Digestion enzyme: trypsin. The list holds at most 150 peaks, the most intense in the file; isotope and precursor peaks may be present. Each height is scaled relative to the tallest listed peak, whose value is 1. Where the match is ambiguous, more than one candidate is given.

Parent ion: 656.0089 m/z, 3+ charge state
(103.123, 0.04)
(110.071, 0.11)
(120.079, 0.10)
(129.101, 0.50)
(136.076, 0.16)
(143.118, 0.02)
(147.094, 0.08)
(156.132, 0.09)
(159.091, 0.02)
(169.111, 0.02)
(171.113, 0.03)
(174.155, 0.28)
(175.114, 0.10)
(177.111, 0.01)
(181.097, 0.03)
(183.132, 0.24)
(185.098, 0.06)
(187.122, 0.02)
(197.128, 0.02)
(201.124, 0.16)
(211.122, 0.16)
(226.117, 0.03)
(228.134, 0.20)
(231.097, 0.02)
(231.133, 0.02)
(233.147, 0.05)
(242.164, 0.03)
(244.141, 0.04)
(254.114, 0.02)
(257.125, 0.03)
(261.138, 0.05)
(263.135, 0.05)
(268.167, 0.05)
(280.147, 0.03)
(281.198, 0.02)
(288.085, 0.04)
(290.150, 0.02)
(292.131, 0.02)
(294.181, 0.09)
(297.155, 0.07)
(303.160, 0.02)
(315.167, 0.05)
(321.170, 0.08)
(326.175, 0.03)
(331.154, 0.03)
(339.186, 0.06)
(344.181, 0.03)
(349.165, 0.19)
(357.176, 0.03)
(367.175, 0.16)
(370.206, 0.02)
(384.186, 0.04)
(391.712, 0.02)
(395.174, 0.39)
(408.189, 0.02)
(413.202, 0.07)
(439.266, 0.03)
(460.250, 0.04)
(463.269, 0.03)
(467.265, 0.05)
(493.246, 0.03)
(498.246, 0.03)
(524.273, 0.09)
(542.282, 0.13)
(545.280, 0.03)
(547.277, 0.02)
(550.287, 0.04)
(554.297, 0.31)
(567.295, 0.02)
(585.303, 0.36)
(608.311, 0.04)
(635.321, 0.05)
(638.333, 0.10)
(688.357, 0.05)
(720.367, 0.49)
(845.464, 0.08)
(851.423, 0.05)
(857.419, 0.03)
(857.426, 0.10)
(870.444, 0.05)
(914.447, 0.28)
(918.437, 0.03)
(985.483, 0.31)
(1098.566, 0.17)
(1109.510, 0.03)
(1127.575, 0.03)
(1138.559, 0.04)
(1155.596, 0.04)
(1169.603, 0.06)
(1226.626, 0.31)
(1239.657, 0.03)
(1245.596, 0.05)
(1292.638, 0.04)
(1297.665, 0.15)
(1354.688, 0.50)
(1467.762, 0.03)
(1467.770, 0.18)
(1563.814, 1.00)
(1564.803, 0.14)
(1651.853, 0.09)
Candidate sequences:
#1 LNSSPLGAGALAGHPYGIDR | 0.99
Modified residues: none; Monoisotopic mass: 1965.0068 Da; Precursor error: -1.0 ppm; Bonds covered: 13 of 19; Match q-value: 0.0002; Order not shown by the fragments: L1-N2, S4-P5, P15-Y16, G17-R20
Fragment annotation: 110.07 imm. H, 136.08 imm. Y, 143.12 internal LG-CO, 171.11 internal LG, 228.13 b(2), 257.13 internal GAGA, 268.17 internal PLG, 297.16 b(3)-H2O, 303.16 y(5)-H2O++, 315.17 b(3), 384.19 b(4)-H2O, 460.25 y(4), 467.27 internal PLGAGA, 493.25 y(9)++, 585.30 y(11)++, 720.37 y(6), 851.42 b(10)-NH3, 857.43 y(7), 914.45 y(8), 985.48 y(9), 1098.57 y(10), 1169.60 y(11), 1226.63 y(12), 1297.67 y(13), 1354.69 y(14), 1467.77 y(15), 1651.85 y(17)